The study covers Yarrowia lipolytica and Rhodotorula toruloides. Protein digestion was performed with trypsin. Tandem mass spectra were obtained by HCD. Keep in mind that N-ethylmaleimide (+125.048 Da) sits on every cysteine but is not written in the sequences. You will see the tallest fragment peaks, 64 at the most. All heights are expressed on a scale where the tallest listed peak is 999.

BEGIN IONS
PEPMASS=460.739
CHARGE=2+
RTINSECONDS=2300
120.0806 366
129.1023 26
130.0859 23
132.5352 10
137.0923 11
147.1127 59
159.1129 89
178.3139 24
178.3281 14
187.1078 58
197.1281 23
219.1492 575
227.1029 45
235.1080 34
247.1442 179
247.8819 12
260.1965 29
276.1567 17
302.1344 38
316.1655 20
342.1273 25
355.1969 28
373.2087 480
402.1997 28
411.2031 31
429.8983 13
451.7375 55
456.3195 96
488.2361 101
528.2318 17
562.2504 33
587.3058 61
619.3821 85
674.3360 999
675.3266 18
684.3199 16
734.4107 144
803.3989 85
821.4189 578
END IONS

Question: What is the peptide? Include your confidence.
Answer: VFSVDPEK, 99%

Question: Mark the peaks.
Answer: {"immonium F": 120.08, "y1-H2O": 129.10, "y1-NH3": 130.09, "y1": 147.11, "a2": 219.15, "int PE": 227.10, "int FS": 235.11, "b2": 247.14, "y2": 276.16, "b3-H2O": 316.17, "int DPE": 342.13, "y3-H2O": 355.20, "y3": 373.21, "y7-H2O²⁺": 402.20, "y7²⁺": 411.20, "p-H2O²⁺": 451.74, "y4": 488.24, "y5": 587.31, "y6": 674.34, "y7-H2O": 803.40}
Another precursor seems to contribute: VSDYPVIK/2 at m/z 460.76, with b2 187.11, y2 260.20, b3 302.13, y4 456.32, b5 562.25, y5 619.38, y6 734.41